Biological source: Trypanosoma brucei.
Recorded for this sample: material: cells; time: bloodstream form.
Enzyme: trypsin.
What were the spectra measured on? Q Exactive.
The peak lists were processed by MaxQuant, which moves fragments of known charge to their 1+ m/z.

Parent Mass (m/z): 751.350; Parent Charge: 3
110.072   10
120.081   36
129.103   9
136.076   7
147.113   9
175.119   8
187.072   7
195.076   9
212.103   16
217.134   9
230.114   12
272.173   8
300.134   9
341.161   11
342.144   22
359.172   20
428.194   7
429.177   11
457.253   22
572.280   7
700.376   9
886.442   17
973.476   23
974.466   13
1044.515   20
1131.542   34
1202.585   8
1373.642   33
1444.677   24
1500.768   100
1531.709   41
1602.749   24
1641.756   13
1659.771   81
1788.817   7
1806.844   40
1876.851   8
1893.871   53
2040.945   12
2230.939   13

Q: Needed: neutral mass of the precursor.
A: Applying (m/z − 1.00728) × 3 yields 2251.028 Da.

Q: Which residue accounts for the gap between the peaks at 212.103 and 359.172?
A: Spacing 147.069 -> phenylalanine (F), residue mass 147.068.

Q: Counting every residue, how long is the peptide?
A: 23 residues long.

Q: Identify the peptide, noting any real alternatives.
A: NPFSFGASAGNASASGEKDNAPR [99%]

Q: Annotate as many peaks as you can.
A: 175.119 = y1, 272.173 = y2, 457.253 = y4, 572.280 = y5, 700.376 = y6, 886.442 = y8, 973.476 = y9, 1044.515 = y10, 1131.542 = y11, 1202.585 = y12, 1373.642 = y14, 1444.677 = y15, 1531.709 = y16, 1602.749 = y17, 1659.771 = y18, 1806.844 = y19, 1893.871 = y20, 2040.945 = y21, 212.103 = b2, 359.172 = b3, 1641.756 = y18-H2O, 1788.817 = y19-H2O, 1876.851 = y20-NH3, 195.076 = b2-NH3, 341.161 = b3-H2O, 342.144 = b3-NH3, 428.194 = b4-H2O, 429.177 = b4-NH3, 187.072 = GE internal, 230.114 = ASA internal, 120.081 = immonium F

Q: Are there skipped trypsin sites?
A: 1 left uncut: after K18.

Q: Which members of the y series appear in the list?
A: y1, y2, y4, y5, y6, y8, y9, y10, y11, y12, y14, y15, y16, y17, y18, y19, y20 and y21.

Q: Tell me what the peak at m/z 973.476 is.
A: Ion: y9. m/z: 973.476. Corresponds to the last 9 residues (SGEKDNAPR), charge 1+.